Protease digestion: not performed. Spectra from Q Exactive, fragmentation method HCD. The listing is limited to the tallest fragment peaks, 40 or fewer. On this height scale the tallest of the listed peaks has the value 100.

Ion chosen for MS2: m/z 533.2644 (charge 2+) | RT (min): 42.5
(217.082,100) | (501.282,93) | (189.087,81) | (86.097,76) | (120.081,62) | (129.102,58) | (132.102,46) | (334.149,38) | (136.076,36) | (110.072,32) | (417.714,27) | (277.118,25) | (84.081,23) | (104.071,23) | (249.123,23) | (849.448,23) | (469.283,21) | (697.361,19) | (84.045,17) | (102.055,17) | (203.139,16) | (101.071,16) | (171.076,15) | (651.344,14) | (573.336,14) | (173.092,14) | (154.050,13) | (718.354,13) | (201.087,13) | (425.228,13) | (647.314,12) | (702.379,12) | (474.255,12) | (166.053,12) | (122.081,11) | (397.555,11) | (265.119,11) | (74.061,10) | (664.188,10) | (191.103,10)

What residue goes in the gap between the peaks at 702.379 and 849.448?
The difference is 147.069, which corresponds to phenylalanine (F), residue mass 147.068.

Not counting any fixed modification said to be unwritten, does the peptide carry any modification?
No modification to report.

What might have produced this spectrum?
SEFENKQAL (confident)

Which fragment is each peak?
- y1+, 132.102
- y2+, 203.139
- y5+, 573.336
- y6+, 702.379
- y7+, 849.448
- y7++, 425.228
- b2+, 217.082
- a2+, 189.087
- int. EF-CO, 249.123
- int. EF, 277.118
- immonium E-H2O, 84.045
- immonium K-NH3, 84.081
- immonium L/I, 86.097
- immonium Q, 101.071
- immonium E, 102.055
- immonium F, 120.081

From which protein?
Serine-protein kinase ATM (ATM, Q13315), residues 2408 to 2416.